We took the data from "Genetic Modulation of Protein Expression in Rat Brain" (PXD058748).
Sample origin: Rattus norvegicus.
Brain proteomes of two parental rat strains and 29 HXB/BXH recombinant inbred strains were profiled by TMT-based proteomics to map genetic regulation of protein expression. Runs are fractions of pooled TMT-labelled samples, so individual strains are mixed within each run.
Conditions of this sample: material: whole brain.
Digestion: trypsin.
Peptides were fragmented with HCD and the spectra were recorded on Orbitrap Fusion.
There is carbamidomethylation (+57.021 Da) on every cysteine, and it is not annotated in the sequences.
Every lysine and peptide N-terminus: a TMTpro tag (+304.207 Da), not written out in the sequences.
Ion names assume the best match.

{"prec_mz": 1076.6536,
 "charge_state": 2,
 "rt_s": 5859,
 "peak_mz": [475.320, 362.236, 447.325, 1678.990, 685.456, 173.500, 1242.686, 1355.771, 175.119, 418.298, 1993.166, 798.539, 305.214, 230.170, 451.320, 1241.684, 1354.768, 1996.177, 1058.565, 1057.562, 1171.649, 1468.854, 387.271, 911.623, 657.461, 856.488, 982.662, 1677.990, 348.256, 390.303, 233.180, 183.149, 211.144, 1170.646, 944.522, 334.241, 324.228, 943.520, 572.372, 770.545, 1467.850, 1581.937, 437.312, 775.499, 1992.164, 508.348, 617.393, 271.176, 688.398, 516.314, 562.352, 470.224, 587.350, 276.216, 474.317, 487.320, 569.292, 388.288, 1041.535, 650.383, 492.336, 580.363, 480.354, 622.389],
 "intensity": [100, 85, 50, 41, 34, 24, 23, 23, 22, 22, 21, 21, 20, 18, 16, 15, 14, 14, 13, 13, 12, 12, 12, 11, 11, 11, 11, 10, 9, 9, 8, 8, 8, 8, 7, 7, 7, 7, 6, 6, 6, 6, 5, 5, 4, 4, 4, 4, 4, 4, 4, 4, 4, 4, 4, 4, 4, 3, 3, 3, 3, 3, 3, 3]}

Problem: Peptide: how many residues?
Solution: 18 amino acid residues.

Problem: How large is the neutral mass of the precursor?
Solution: That works out to 2151.293 Da: (m/z − 1.00728) × 2.

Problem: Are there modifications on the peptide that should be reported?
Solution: No, there is none to report.

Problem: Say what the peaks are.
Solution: {"175.119": "y(1) +R", "387.271": "y(3) +VI", "516.314": "y(4) +E", "587.350": "y(5) +A", "688.398": "y(6) +T", "856.488": "y(8) +PA", "943.520": "y(9) +S", "1057.562": "y(10) +N", "1170.646": "y(11) +I", "1241.684": "y(12) +A", "1354.768": "y(13) +L", "1467.850": "y(14) +I", "1677.990": "y(16) +PL", "362.236": "b(1) +G", "475.320": "b(2) +L", "572.372": "b(3) +P", "685.456": "b(4) +L", "798.539": "b(5) +I", "911.623": "b(6) +L", "982.662": "b(7) +A", "271.176": "y(2)-17", "334.241": "a(1)", "447.325": "a(2)", "657.461": "a(4)", "770.545": "a(5)", "183.149": "int LP-28", "211.144": "int LP", "324.228": "int LPL", "437.312": "int LPLI", "470.224": "int PATAE", "508.348": "int PLILA", "569.292": "int PATAEV", "305.214": "whole tag", "944.522": "y(9) isotope", "1058.565": "y(10) isotope", "1355.771": "y(13) isotope"}

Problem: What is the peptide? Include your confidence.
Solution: GLPLILAINSPATAEVIR
Est. probability: 99%

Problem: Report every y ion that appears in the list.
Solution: y1, y3, y4, y5, y6, y8, y9, y10, y11, y12, y13, y14 and y16.